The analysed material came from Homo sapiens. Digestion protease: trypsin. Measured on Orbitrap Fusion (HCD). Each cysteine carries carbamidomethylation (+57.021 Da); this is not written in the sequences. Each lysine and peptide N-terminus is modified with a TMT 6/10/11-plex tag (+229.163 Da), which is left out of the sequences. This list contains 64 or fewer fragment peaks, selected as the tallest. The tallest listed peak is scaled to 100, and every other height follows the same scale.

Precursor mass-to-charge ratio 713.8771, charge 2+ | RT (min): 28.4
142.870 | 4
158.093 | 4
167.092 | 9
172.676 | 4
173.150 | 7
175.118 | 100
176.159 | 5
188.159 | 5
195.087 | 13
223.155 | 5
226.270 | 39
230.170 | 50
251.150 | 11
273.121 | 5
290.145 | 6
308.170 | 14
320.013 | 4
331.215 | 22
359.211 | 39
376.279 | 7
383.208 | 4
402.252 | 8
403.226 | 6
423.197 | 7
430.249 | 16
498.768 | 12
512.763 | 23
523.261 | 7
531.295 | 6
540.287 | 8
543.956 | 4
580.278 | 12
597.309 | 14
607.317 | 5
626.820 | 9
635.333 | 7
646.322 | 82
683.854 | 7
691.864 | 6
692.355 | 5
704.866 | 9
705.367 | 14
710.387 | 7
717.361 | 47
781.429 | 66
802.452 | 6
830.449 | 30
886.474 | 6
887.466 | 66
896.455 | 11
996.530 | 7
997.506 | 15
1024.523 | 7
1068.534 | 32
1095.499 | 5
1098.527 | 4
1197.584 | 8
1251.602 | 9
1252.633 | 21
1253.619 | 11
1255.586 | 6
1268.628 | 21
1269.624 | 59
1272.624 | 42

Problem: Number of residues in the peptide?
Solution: 11 residues long.

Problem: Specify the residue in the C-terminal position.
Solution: Arginine (R).

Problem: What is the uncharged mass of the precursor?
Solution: 1425.740 Da; that is (m/z − 1.00728) times 2.

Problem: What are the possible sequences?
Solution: EATDAIGHLDR
How sure: high

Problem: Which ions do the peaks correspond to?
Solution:
m/z 158.093: y1-NH3
m/z 167.092: GH-CO internal
m/z 175.118: y1
m/z 195.087: GH internal
m/z 223.155: HL-CO internal
m/z 230.170: tag ion
m/z 251.150: HL internal
m/z 273.121: y2-NH3
m/z 290.145: y2
m/z 308.170: IGH internal
m/z 331.215: a1
m/z 359.211: b1
m/z 402.252: a2
m/z 403.226: y3
m/z 423.197: GHLD internal
m/z 430.249: b2
m/z 512.763: b8++
m/z 523.261: y4-NH3
m/z 531.295: b3
m/z 540.287: y4
m/z 580.278: y5-NH3
m/z 597.309: y5
m/z 626.820: b10++
m/z 646.322: b4
m/z 704.866: precursor-H2O++
m/z 705.367: precursor-NH3++
m/z 710.387: y6
m/z 717.361: b5
m/z 781.429: y7
m/z 802.452: a6
m/z 830.449: b6
m/z 887.466: b7
m/z 896.455: y8
m/z 996.530: a8
m/z 997.506: y9
m/z 1024.523: b8
m/z 1068.534: y10
m/z 1252.633: b10

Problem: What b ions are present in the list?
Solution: b1, b2, b3, b4, b5, b6, b7, b8 and b10.

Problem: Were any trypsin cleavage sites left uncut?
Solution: Missed cleavages: none.

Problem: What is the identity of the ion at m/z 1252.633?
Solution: Peak m/z 1252.633 -> b10: the first 10 residues (EATDAIGHLD), charge 1+.

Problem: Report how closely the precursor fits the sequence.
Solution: By calculation the m/z is 713.8780, which means an error of -1.3 ppm.